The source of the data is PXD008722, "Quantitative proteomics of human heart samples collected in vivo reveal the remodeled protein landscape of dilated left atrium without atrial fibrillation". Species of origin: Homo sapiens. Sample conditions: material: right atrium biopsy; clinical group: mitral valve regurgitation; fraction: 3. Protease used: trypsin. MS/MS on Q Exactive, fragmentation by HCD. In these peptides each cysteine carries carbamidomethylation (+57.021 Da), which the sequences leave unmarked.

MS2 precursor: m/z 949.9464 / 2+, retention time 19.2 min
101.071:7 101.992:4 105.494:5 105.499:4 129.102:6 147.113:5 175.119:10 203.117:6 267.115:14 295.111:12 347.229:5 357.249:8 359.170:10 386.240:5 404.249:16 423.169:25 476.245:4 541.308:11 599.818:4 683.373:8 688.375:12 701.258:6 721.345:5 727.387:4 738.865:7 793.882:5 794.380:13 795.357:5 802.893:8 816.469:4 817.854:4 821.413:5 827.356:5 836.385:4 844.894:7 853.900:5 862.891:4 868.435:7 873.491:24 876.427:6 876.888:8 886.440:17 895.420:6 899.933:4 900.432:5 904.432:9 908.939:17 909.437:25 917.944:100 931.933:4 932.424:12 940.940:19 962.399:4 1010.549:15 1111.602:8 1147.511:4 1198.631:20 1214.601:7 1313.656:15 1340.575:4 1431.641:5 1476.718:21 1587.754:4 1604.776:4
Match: M[Oxidation]FQYDSTHGKFHGTVK (99%)
PTMs: oxidation on M1
Chemical formula: C85H123N23O25S
Error: +0.1 ppm
Explained intensity: 68%
Bonds covered: 15 of 15
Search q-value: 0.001
Protein's organism: Homo sapiens
Specificity: one end was not made by the enzyme
Order taken from the database: none
Fragment matches: Q immonium 101.071, y1-H2O 129.102, y1 147.113, a2 267.115, b2 295.111, y3 347.229, b3-CH4SO 359.170, y4-H2O 386.240, y4 404.249, b3 423.169, y5 541.308, y11^2 599.818, y6 688.375, b5 701.258, y13^2 738.865, y14-H2O^2 793.882, y14-NH3^2 794.380, y14^2 802.893, y7 816.469, b14^2 827.356, y8 873.491, y15^2 876.427, b15^2 876.888, parent-CH4SO^2 917.944, parent-H2O^2 940.940, b8-CH4SO 962.399, y9 1010.549, y10 1111.602, b10-CH4SO 1147.511, y11 1198.631, y12 1313.656, b11-H2O 1340.575, b12-CH4SO 1431.641, y13 1476.718, y14-NH3 1587.754, y14 1604.776